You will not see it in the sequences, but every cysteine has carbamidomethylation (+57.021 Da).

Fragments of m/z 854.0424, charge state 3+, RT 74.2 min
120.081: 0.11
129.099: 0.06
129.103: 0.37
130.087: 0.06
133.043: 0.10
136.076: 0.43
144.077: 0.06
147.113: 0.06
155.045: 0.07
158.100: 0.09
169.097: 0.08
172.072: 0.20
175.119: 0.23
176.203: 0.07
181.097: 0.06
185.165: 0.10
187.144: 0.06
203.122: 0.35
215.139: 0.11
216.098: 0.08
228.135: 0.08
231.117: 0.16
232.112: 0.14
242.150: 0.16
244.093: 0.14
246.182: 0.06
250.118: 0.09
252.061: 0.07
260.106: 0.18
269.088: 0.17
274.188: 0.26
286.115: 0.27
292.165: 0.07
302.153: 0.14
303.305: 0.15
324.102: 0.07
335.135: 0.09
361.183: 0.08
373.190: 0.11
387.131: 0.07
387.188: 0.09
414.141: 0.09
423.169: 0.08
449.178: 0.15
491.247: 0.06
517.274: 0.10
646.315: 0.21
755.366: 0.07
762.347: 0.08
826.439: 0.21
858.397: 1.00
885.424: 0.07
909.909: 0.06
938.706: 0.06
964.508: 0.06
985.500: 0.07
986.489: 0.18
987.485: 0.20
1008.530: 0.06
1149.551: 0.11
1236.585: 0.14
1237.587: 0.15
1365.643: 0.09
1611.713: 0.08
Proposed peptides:
1. NGNYCVLQMDQ[Deamidated]SYKPDENEVR (85%)
2. NGNYCVLQ[Deamidated]MDQSYKPDENEVR (10%)
The peaks do not settle the modification site.
Modified residues: deamidation on Q11 | Formula: C106H162N30O40S2 | Precursor error: +1.9 ppm | Cleavages seen: 12 of 20 | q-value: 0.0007 | Species: Mus musculus | Precursor neutral mass: 2559.105 Da | Residues whose order the peaks leave open: N1-G2, C5-D10, P15-D16, N18-E19
Assignments for the first candidate:
y1 175.119
y2 274.188
y4 517.274
y5 646.315
y7 858.397
y8 986.489
y9 1149.551
y10 1236.585
y11 1365.643
b2 172.072
b3 286.115
b4 449.178
b2-NH3 155.045
b3-NH3 269.088
a2 144.077
int(EN-CO) 216.098
int(CV-CO) 232.112
int(LQ) 242.150
int(EN) 244.093
int(CV) 260.106
int(YK) 292.165
int(YC) 324.102
int(GNY) 335.135
int(CVL) 373.190
int(YCV) 423.169
C(cam) immonium 133.043
Y immonium 136.076
y8 iso1 987.485
y10 iso1 1237.587

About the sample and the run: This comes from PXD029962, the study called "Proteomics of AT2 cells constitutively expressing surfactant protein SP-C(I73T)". Taxon: Mus musculus. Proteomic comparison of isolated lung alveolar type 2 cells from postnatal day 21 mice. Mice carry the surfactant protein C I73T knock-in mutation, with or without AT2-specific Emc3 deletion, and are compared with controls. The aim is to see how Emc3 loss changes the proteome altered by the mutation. Sample conditions: strain: C57BL/6J; material: isolated lung alveolar type 2 cells; genotype: wild type (WT/CreERT). The enzyme used for digestion was trypsin. Which instrument and fragmentation? Q Exactive HF and HCD.